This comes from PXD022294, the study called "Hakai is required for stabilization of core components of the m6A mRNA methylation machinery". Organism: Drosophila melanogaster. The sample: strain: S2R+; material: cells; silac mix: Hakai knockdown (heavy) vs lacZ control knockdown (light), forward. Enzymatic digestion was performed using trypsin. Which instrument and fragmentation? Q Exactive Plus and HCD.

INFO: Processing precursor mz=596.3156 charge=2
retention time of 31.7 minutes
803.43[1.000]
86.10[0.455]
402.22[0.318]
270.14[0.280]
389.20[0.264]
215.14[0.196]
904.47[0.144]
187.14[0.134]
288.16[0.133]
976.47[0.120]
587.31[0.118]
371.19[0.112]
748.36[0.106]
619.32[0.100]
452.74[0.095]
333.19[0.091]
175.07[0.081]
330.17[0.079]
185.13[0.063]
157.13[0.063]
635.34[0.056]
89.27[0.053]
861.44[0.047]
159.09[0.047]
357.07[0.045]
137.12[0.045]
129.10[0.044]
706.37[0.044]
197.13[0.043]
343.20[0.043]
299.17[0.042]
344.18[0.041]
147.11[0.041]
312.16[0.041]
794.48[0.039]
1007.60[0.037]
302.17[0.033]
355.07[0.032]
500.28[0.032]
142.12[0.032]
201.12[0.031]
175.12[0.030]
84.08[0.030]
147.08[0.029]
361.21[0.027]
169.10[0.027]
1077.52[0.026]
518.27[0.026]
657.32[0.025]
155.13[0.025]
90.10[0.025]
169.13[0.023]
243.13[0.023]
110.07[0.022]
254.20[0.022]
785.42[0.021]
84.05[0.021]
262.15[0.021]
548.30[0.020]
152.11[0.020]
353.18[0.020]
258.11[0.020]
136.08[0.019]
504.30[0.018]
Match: SSLTPASSSAGVK
Assignment confidence: 99%
Modifications: none | Formula: C49H86N14O20 | Calculated mass: 1190.6143 Da | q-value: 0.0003
Peak assignments: immonium K-NH3 at 84.08 | immonium L/I at 86.10 | y1-H2O at 129.10 | a2 at 147.08 | y1 at 147.11 | PA internal at 169.10 | b2 at 175.07 | LT-CO internal at 187.14 | LT-H2O internal at 197.13 | SL internal at 201.12 | LT internal at 215.14 | b3-H2O at 270.14 | b3 at 288.16 | SLT internal at 302.17 | a4 at 361.21 | b4-H2O at 371.19 | b4 at 389.20 | y9++ at 402.22 | y10++ at 452.74 | y11-H2O++ at 500.28 | y6 at 548.30 | parent-H2O++ at 587.31 | y7 at 635.34 | y8 at 706.37 | y9-H2O at 785.42 | y9 at 803.43 | y10 at 904.47